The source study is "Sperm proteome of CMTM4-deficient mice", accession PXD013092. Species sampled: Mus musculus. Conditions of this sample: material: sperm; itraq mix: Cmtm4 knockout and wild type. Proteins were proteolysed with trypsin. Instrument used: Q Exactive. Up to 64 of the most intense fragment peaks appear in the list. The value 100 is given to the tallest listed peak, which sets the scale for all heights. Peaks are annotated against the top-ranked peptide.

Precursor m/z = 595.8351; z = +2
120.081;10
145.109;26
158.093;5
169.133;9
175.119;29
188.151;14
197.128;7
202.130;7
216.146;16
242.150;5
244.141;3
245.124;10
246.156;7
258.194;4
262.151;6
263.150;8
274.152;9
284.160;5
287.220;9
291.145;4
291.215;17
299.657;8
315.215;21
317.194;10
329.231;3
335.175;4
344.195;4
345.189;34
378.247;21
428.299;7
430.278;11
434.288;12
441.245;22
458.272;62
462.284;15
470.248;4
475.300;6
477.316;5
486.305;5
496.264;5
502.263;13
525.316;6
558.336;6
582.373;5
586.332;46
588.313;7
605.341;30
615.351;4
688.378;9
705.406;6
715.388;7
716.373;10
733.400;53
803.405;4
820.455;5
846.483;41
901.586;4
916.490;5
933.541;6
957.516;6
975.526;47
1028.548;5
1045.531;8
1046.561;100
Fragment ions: Imm-F = 120.08; intact tag = 145.11; y1-NH3 = 158.09; int PV-CO = 169.13; y1 = 175.12; a1 = 188.15; int PV = 197.13; b1 = 216.15; int LQ = 242.15; y2-H2O = 244.14; y2-NH3 = 245.12; y2 = 262.15; int PVS = 284.16; a2 = 317.19; y3-NH3 = 344.20; b2 = 345.19; a3 = 430.28; y4-NH3 = 441.25; b3 = 458.27; a4 = 558.34; b4 = 586.33; y5-NH3 = 588.31; y5 = 605.34; a5 = 705.41; b5-H2O = 715.39; b5-NH3 = 716.37; b5 = 733.40; y7 = 846.48; y8-H2O = 957.52; y8 = 975.53
Ranking: {"[+144.1021]-AELQFPVSR": 0.99}
Mods: an iTRAQ 4-plex tag on the N-terminus
Molecular formula: C51[13C]3H87N14[15N]O15
Precursor error: -1.7 ppm
Observed mass: 1189.656 Da
Order taken from the database: P6-V7